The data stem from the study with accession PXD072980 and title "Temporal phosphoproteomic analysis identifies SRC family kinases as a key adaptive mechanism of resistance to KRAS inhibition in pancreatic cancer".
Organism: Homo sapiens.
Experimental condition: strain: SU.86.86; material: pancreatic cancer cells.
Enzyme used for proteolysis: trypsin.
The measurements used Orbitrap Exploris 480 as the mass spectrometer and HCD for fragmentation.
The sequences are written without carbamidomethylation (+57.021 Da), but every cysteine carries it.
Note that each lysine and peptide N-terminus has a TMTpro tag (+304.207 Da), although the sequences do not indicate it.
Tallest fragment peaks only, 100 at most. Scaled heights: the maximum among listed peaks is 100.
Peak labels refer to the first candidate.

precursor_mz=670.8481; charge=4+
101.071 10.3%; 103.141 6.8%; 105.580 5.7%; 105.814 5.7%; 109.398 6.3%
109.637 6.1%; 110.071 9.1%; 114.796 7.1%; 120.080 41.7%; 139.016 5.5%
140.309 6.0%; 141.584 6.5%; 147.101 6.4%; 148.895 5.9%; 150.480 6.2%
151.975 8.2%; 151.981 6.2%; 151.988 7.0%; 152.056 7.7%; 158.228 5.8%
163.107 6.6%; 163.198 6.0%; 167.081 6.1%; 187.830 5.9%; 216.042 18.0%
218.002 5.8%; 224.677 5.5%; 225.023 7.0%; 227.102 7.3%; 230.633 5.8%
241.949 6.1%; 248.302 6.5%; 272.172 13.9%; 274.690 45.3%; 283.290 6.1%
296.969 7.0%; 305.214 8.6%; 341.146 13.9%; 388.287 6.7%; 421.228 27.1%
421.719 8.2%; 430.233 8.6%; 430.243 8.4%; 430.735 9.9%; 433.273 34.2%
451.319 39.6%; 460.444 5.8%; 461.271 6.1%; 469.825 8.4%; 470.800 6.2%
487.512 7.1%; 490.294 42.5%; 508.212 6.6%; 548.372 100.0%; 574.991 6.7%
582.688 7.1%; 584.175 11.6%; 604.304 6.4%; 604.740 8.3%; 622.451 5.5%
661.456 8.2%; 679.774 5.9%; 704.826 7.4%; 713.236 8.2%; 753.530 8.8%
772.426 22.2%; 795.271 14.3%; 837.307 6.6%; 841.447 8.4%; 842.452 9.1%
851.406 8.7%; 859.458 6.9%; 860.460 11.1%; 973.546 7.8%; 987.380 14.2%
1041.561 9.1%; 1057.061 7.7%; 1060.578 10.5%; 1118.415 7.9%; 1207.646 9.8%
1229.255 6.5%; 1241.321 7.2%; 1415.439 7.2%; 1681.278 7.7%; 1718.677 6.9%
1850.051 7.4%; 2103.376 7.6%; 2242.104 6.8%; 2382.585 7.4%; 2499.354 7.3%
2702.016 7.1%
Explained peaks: 101.07 is Q immonium, 120.08 is F immonium, 216.04 is Y(ph) immonium, 274.69 is y(2)²⁺, 305.21 is tag ion, 341.15 is internal-PEN, 433.27 is b(1), 451.32 is y(1), 490.29 is b(2), 548.37 is y(2), 584.18 is internal-PENY[+79.9663], 661.46 is y(3), 772.43 is b(5), 841.45 is b(6)-H2O, 842.45 is b(6)-H2O iso1, 859.46 is b(6), 860.46 is b(6) iso1, 1041.56 is b(8)-H2O
Best hit: QGPGQSLSFPENY[+79.9663]QTLPK picked at isotope +1
Estimated probability: 70%
Competing matches: QGPGQSLS[+79.9663]FPENYQTLPK picked at isotope +1 (10%); QGPGQSLSFPENYQT[+79.9663]LPK picked at isotope +1 (5%)
Protein match: Pleckstrin homology domain-containing family A member 7 (PLEKHA7, Q6IQ23) | Protein positions: 458-475 | Measured neutral mass: 2679.363 Da (M+1 peak)